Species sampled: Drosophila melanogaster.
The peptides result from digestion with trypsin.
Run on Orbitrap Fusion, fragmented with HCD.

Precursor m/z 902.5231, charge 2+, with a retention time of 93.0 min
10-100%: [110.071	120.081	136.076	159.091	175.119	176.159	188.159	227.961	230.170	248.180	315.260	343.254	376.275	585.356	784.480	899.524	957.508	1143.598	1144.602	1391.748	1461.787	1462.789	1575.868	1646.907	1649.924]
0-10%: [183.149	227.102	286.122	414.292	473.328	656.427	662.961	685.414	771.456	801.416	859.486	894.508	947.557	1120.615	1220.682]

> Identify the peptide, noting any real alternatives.
[TMT6plex]-LAGNVSSPMGILLFR (confidence 0.99)

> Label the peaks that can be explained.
[(120.081, "F immonium"), (175.119, "y1"), (230.170, "whole tag"), (286.122, "int. PMG"), (315.260, "a1"), (343.254, "b1"), (414.292, "b2"), (585.356, "b4"), (771.456, "b6"), (1120.615, "y10"), (1143.598, "b10"), (1144.602, "b10 iso1"), (1461.787, "y14")]

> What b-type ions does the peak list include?
b1, b2, b4, b6 and b10.

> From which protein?
Ran-binding protein 16 (Ranbp16, Q9GQN0), residues 781 to 795.